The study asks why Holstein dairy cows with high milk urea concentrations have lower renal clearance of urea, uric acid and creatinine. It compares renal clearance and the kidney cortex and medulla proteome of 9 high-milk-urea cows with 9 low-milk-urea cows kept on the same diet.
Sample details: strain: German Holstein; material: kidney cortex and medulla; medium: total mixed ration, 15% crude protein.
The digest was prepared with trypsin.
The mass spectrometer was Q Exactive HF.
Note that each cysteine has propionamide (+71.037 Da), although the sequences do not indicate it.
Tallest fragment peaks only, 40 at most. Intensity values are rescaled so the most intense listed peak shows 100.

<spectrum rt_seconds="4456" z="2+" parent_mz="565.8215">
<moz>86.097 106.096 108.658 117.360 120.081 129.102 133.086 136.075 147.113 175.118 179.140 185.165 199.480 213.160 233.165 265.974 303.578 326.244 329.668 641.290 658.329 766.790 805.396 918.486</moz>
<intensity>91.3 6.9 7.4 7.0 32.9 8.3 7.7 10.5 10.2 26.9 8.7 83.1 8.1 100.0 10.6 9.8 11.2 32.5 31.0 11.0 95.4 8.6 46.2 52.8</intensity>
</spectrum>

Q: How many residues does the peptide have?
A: Residues: 9.

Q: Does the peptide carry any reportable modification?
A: No, none to report.

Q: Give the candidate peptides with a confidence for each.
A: VLLFPWAER [0.99]

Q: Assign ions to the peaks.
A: 86.097 = Imm-L/I | 120.081 = Imm-F | 175.118 = y1 | 185.165 = a2 | 213.160 = b2 | 326.244 = b3 | 329.668 = y5++ | 658.329 = y5 | 805.396 = y6 | 918.486 = y7

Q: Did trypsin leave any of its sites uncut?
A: Missed sites: 0.

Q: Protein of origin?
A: Threonine aldolase 1 (THA1, F1MVX8), residues 390 to 398.